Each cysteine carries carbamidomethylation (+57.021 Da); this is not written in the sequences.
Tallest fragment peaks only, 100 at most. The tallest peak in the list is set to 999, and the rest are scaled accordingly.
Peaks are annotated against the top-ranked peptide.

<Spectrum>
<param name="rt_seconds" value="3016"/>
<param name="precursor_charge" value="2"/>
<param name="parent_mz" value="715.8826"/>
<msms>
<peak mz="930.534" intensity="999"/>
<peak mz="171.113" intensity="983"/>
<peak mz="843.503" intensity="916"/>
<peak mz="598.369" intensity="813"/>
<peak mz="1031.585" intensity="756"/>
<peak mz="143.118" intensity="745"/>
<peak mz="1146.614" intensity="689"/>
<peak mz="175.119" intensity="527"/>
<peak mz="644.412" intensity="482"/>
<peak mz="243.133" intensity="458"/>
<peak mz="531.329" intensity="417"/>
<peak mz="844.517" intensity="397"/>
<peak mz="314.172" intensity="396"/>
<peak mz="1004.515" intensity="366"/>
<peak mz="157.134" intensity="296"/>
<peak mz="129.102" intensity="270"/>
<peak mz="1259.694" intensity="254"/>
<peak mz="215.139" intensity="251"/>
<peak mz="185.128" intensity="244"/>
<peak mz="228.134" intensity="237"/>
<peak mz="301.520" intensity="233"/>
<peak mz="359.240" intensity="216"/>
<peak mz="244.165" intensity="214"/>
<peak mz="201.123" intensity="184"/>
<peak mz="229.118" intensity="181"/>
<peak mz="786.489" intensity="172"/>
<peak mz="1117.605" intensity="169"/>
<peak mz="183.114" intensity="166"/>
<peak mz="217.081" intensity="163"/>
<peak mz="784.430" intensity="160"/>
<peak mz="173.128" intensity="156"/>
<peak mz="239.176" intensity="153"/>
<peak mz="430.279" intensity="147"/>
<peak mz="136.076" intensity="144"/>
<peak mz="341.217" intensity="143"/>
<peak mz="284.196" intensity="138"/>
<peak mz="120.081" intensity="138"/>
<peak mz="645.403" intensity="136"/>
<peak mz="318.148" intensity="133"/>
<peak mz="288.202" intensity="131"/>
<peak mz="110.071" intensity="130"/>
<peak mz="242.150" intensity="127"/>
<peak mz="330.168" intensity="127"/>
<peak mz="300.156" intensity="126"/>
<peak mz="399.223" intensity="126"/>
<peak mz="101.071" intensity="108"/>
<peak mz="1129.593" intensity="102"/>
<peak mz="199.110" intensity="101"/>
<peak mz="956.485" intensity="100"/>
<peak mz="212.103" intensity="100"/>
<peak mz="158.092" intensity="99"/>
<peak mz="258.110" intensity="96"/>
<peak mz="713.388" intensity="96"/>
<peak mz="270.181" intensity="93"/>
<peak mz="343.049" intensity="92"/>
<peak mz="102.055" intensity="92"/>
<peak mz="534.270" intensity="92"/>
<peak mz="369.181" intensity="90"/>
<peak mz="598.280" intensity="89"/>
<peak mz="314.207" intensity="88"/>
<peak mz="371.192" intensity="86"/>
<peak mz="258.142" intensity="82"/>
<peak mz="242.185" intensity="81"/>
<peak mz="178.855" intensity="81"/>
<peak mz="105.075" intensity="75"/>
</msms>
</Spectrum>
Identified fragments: 175.119 [y1 +R]; 288.202 [y2 +L]; 359.240 [y3 +A]; 430.279 [y4 +A]; 598.369 [y6 +PA]; 713.388 [y7 +D]; 784.430 [y8 +A]; 1004.515 [y10 +GY]; 1117.605 [y11 +L]; 243.133 [b2 +LE]; 314.172 [b3 +A]; 158.092 [y1-NH3]; 215.139 [a2]; 242.150 [int(ALG)]; 371.192 [int(EALG)]; 102.055 [imm. E]; 136.076 [imm. Y]
Match: LEALGYADPAAALR
Confidence in the match: highly likely, 90%
Runners-up: none found
Mods: none
Precursor mass error: -4.1 ppm
Cleavages seen: 10 of 13
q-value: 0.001
Protein match: Bifunctional glutamine synthetase adenylyltransferase/adenylyl-removing enzyme (glnE, A0ABY6I7E2)
Species: Streptomyces peucetius
Precursor neutral mass: 1429.751 Da

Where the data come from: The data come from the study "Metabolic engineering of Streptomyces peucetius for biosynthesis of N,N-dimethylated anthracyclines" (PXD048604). Sample source (organism): Streptomyces peucetius subsp. caesius. Enzymatic digestion was performed using trypsin. Precursors were fragmented using HCD; instrument: Q Exactive HF.